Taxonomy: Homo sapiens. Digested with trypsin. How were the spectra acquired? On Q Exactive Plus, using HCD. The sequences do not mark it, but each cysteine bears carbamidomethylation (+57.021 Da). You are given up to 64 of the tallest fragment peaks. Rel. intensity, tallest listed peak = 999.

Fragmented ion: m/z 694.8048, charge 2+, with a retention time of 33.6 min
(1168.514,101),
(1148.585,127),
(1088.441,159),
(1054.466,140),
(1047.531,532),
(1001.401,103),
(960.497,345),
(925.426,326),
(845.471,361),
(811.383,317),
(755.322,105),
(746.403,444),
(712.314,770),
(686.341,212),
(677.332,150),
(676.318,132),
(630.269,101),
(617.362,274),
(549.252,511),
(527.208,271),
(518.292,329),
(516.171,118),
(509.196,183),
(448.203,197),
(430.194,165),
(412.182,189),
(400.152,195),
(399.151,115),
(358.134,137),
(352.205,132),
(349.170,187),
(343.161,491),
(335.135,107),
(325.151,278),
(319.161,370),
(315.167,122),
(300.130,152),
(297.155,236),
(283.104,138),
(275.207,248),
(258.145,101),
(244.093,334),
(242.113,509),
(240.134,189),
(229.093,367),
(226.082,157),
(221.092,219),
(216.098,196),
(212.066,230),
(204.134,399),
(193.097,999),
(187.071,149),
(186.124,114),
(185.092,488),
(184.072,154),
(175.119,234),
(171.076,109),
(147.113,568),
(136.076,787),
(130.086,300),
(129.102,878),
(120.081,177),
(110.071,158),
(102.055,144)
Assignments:
y1: 147.113
y2: 204.134
y3: 319.161
y4: 448.203
y5: 549.252
y6: 712.314
y7: 811.383
y8: 925.426
y9: 1054.466
y10: 1168.514
b2: 221.092
b3: 335.135
y1-H2O: 129.102
y1-NH3: 130.086
y2-H2O: 186.124
y4-H2O: 430.194
a2: 193.097
int ENV-H2O: 325.151
int ENV: 343.161
int NEN: 358.134
imm. E: 102.055
imm. Y: 136.076
Best candidate: GYNENVYTEDGK - high
Mods: none
Share of listed intensity explained: 47%
Bond coverage: 10 of 11
Observed mass: 1387.595 Da
Residues whose order the peaks leave open: G1-Y2